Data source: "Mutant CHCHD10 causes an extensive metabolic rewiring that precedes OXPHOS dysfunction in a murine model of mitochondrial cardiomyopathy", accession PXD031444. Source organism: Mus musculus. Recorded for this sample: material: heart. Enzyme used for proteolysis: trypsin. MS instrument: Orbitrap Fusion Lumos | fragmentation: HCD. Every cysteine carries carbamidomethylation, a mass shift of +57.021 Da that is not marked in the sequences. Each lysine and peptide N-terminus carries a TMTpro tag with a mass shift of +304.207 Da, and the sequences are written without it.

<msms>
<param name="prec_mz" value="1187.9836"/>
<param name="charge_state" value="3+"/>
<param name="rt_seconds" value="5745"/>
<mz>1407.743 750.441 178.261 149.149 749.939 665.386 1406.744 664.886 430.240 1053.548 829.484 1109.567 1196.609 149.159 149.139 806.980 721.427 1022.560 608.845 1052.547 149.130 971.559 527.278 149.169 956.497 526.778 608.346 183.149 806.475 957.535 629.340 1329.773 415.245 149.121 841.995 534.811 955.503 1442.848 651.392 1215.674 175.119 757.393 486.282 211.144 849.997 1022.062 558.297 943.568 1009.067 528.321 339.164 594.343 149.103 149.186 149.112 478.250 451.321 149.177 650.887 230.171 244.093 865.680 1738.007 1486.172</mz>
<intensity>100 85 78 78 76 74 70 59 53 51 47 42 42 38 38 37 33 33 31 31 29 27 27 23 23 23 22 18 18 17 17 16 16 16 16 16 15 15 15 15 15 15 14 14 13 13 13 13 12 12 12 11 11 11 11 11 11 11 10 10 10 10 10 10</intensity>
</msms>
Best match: VRGPDAAPFLLGLSTNELPLSGPPTGAAQPSAR [99%]
PTMs: only the fixed ones
Molecular formula: C152[13C]7H258N42[15N]2O48
Calculated mass: 3560.9276 Da
Precursor error: +0.4 ppm
Intensity explained: 64%
Bonds covered: 21 of 32
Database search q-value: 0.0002
Protein's organism: Mus musculus
Neutral mass: 3560.929 Da
Order not shown by the fragments: V1-D5, T15-N16, P19-L20, P24-T25, G26-A27, P30-A32
What each peak is:
1407.743,y15 isotope
750.441,b12^2+ isotope
749.939,b12^2+
665.386,b10^2+ isotope
1406.744,y15
664.886,b10^2+
430.240,y4
829.484,b5
1109.567,y12
1196.609,y13
721.427,b11^2+
608.845,b9^2+ isotope
1052.547,y11
971.559,b7
527.278,y11^2+ isotope
526.778,y11^2+
608.346,b9^2+
183.149,int. LP-28
806.475,b13^2+
957.535,b16^2+
629.340,y6
415.245,b5^2+
534.811,b8^2+
955.503,y10
1215.674,b9
175.119,y1
757.393,y8
486.282,b7^2+
211.144,int. LP
849.997,b14^2+
1022.062,b17^2+
558.297,y5
943.568,a7
528.321,int. PFLLG
339.164,int. SGPP
478.250,y10^2+
244.093,int. NE